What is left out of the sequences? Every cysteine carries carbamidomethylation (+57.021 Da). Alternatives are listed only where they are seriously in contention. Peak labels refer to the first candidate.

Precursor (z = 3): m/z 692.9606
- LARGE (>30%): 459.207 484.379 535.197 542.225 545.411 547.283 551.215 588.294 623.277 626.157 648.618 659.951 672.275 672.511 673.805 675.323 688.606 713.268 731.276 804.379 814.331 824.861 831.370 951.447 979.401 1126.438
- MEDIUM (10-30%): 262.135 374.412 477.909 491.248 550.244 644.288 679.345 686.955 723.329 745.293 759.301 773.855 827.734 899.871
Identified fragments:
262.135: y(2)
491.248: y(4)
588.294: y(5)
623.277: y(10)++
673.805: y(11)++
675.323: y(6)
686.955: p-H2O+++
713.268: b(8)-H2O
723.329: y(12)++
731.276: b(8)
773.855: y(13)++
804.379: y(7)
814.331: b(9)-H2O
831.370: y(14)++
951.447: y(8)
979.401: b(10)
1126.438: b(11)
Top candidate: ADDGGDTVTFM[+15.9949]FESPTQDK
Confidence in the match: firm
Modifications: oxidation on M11
Molecular formula: C87H129N21O36S
Monoisotopic mass: 2075.8630 Da
Bonds covered: 12 of 18
Organism: Arabidopsis thaliana

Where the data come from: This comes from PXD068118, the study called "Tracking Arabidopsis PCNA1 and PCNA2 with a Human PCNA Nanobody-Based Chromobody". The sample comes from Arabidopsis thaliana. The sample: material: flower buds; genotype: pPCNA1-PCNA1-TagRFP expressing; treatment: pull-down with RFP-Trap; extract: formaldehyde cross-linked RFP-Trap immunoprecipitate. The peptides come from proteins digested with trypsin. Instrument: timsTOF Pro 2.